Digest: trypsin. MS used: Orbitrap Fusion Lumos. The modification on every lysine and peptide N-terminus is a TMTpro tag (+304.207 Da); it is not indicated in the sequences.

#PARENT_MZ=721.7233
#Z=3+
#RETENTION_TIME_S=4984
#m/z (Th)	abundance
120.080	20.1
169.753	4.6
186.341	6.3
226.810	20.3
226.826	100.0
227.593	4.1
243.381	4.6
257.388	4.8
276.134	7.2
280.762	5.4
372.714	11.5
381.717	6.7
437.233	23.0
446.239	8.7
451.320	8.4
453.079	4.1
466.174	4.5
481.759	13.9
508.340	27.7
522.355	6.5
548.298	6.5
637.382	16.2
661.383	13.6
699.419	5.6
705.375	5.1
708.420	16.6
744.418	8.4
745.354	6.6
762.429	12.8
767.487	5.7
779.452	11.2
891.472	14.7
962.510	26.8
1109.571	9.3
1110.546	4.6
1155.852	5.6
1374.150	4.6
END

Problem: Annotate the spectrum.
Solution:
| m/z | ion |
|---|---|
| 451.320 | y(1) |
| 508.340 | y(2) |
| 637.382 | y(3) |
| 708.420 | y(4) |
| 779.452 | y(5) |
| 548.298 | b(2) |
| 661.383 | b(3) |
| 762.429 | b(4) |
| 891.472 | b(5) |
| 962.510 | b(6) |
| 1109.571 | b(7) |
| 381.717 | y(5)-NH3^2+ |
| 744.418 | b(4)-H2O |
| 276.134 | int(FQ) |
| 120.080 | F immonium |

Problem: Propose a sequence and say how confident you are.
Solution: QDLTEAFQFAAEGK
Confidence: very high

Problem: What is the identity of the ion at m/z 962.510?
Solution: Ion b(6) is the peak at m/z 962.510: the first 6 residues (QDLTEA), charge 1+.